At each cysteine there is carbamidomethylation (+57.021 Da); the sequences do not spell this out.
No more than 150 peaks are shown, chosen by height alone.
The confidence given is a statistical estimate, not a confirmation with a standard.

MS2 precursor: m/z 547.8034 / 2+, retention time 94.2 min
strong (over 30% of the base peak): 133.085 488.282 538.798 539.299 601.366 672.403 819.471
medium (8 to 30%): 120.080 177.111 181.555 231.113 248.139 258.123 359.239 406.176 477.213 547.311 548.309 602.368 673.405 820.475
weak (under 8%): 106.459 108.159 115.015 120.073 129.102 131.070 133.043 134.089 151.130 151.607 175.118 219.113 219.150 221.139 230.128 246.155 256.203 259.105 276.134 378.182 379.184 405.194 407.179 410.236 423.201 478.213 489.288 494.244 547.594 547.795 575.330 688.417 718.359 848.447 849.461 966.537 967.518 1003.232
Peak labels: immonium F at 120.080; y1 at 175.118; internal FA at 219.113; y2 at 246.155; a2 at 248.139; b2-H2O at 258.123; b2-NH3 at 259.105; b2 at 276.134; y3 at 359.239; b3-H2O at 405.194; b3-NH3 at 406.176; b3-NH3 M+1 at 407.179; y7++ at 410.236; b3 at 423.201; b4-NH3 at 477.213; b4-NH3 M+1 at 478.213; y4 at 488.282; y4 M+1 at 489.288; b4 at 494.244; prec-H2O++ at 538.798; prec-H2O++ M+1 at 539.299; y5 at 601.366; y5 M+1 at 602.368; y6 at 672.403; y6 M+1 at 673.405; b6-H2O at 718.359; y7 at 819.471; y7 M+1 at 820.475; y8 at 966.537
Leading candidate: QFFAIEIAR
Probability correct: 99%
Modifications: none
Elemental formula: C52H79N13O13
Calculated mass: 1093.5920 Da
Precursor mass error: +0.2 ppm
Bonds covered: 8 of 8
Protein: Protein PBDC1 (Pbdc1, Q9D0B6)
Position in protein: 141-149
Organism: Mus musculus
Observed mass: 1093.592 Da
Termini: one end was not made by the enzyme

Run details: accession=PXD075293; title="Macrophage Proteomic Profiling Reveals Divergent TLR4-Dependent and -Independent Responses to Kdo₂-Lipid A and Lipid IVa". The biological source of the sample is Mus musculus. Recorded for this sample: strain: immortalized bone-marrow-derived macrophages (iBMDM); material: cells; genotype: wild type; treatment: Pam3CSK4 priming then transfected Kdo2-lipid A (double stimulation); time: 6 h priming then 24 h transfection. The protein sample was treated with trypsin for digestion. Instrument: LTQ Orbitrap Elite, HCD.